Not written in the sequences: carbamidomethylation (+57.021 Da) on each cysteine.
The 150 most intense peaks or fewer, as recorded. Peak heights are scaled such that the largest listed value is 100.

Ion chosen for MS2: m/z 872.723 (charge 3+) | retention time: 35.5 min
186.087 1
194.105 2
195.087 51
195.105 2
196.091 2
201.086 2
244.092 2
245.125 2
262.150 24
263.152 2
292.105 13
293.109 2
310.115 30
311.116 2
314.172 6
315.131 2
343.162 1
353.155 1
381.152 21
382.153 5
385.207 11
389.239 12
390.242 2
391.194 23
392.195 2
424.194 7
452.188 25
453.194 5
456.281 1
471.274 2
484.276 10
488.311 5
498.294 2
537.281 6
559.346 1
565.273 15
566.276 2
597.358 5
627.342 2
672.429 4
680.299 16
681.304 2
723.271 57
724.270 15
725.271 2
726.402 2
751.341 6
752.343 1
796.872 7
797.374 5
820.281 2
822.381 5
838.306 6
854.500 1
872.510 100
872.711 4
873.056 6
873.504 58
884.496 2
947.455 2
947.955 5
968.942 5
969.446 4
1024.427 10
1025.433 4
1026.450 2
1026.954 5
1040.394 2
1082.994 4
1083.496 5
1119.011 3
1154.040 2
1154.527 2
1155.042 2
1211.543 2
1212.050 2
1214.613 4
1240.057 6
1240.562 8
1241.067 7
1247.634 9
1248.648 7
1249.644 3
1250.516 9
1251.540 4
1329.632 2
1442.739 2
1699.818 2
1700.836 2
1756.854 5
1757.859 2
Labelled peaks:
mz,ion
262.150,y2 +SR
391.194,y3 +E
723.271,y6 +GCD
838.306,y7 +N(+0.98)
1040.394,y9 +TT
1250.516,y11 +PL
796.872,y14^2+ +SVR
968.942,y18^2+
1026.450,y19^2+ +D
1082.994,y20^2+ +L
1154.040,y22^2+ +AA
1211.543,y23^2+ +D
1240.057,y24^2+ +G
195.087,b2 +HG
310.115,b3 +D
381.152,b4 +A
452.188,b5 +A
565.273,b6 +L
680.299,b7 +D
751.341,b8 +A
822.381,b9 +A
1024.427,b11 +SD
947.455,b19^2+
245.125,y2-NH3
820.281,y7-H2O
292.105,b3-H2O
353.155,a4
424.194,a5
537.281,a6
244.092,int(GDA)
315.131,int(GDAA)
196.091,b2 iso1
263.152,y2 iso1
293.109,b3-H2O iso1
311.116,b3 iso1
382.153,b4 iso1
392.195,y3 iso1
453.194,b5 iso1
566.276,b6 iso1
681.304,b7 iso1
724.270,y6 iso1
725.271,y6 iso2
752.343,b8 iso1
797.374,y14^2+ iso1
969.446,y18^2+ iso1
1025.433,b11 iso1
1083.496,y20^2+ iso1
1212.050,y23^2+ iso1
1240.562,y24^2+ iso1
1241.067,y24^2+ iso2
Likeliest peptide: HGDAALDAASDSVRPLTTN(+0.98)GCDESR [0.99]
Chemical formula: C103H166N34O44S
Explained intensity: 59%
Species: Escherichia coli
Precursor neutral mass: 2615.147 Da

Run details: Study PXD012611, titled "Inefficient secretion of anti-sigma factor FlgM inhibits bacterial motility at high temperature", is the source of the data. The sample is from Escherichia coli. Sample conditions: run type: fraction series; material: cells; pool: peptides of all growth temperatures (37°C and 42°C); extract: high pH reversed-phase peptide fraction. The enzyme used for digestion was trypsin. Note that the instrument was Q Exactive.